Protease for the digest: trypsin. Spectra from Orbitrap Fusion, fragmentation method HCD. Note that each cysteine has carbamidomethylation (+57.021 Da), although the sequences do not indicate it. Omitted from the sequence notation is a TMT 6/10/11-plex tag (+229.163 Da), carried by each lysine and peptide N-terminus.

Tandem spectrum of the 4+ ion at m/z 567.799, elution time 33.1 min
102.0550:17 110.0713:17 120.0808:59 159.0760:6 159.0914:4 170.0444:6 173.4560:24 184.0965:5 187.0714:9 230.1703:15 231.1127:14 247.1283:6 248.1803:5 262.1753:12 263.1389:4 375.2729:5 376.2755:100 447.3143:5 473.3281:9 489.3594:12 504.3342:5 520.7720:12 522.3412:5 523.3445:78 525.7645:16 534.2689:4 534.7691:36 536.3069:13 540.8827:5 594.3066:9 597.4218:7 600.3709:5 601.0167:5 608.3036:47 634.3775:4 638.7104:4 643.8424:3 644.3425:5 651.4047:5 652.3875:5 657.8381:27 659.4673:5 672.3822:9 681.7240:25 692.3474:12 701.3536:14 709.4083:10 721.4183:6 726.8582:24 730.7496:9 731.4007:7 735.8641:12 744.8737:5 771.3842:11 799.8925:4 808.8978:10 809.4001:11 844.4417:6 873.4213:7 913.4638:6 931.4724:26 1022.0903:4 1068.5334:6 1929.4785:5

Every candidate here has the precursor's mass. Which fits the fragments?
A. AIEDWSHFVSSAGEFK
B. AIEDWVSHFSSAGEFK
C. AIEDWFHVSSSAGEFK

Chosen: A (AIEDWSHFVSSAGEFK). The b and y ion matches total 15 for A, 11 for B and 11 for C.

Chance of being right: 0.99
Peak labels: y1 at 376.2755, y2 at 523.3445, y2++ at 262.1753, y3 at 652.3875, y4 at 709.4083, b5 at 844.4417, b6 at 931.4724, b7 at 1068.5334, b7++ at 534.7691, b8++ at 608.3036, b9++ at 657.8381, b10++ at 701.3536, b11++ at 744.8737, b13++ at 808.8978, b14++ at 873.4213, y3-H2O at 634.3775, b6-H2O at 913.4638, b7-H2O++ at 525.7645, b10-H2O++ at 692.3474, b11-H2O++ at 735.8641, b12-H2O++ at 771.3842, b13-H2O++ at 799.8925, internal SA at 159.0760, internal GE at 187.0714, E immonium at 102.0550, H immonium at 110.0713, F immonium at 120.0808, W immonium at 159.0914, whole tag at 230.1703, b13++ 13C at 809.4001